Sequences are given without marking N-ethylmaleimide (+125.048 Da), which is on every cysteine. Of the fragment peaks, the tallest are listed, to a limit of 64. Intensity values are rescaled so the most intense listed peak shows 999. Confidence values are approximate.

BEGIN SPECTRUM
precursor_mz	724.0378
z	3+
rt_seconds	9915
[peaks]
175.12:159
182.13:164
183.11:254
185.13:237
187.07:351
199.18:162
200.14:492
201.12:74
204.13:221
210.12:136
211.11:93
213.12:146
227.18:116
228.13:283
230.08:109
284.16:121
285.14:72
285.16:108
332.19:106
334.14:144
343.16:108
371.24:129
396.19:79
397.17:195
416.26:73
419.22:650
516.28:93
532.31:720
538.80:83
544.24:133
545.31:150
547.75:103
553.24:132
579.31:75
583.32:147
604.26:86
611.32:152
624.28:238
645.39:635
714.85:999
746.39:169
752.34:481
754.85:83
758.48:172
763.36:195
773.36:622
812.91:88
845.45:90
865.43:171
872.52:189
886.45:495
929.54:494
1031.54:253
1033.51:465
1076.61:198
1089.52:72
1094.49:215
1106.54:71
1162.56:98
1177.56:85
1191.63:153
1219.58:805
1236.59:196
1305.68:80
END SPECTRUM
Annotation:
mz,ion
204.13,y2 +GK
332.19,y3 +Q
419.22,y4 +S
532.31,y5 +I
645.39,y6 +I
758.48,y7 +L
872.52,y8 +N
929.54,y9 +G
1076.61,y10 +F
1191.63,y11 +D
1305.68,y12 +N
553.24,b4
624.28,b5 +A
752.34,b6 +Q
865.43,b7 +L
1094.49,b9 +ND
547.75,b9^2
763.36,b13^2
754.85,b13-NH3^2
285.16,internal GNL
343.16,internal LND
Peptide: KM[Oxidation]NYAQLNDFGNLIISQGK [near certain]
Mods: oxidation on M2
Elemental formula: C95H152N26O30S
Mass error: +1.3 ppm
Share of listed intensity explained: 38%
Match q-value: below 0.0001
Source protein: AGO2 (E5KZ94)
Protein's organism: Drosophila melanogaster
Order not fixed by the main ion series: K1-Y4, G18-K19

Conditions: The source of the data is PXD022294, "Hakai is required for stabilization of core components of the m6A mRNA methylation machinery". This one is from Drosophila melanogaster. Sample details: strain: S2R+; material: cells; genotype: control knockdown (lacZ dsRNA). Peptides were produced with trypsin as the protease. Instrument = Q Exactive Plus; fragmentation = HCD.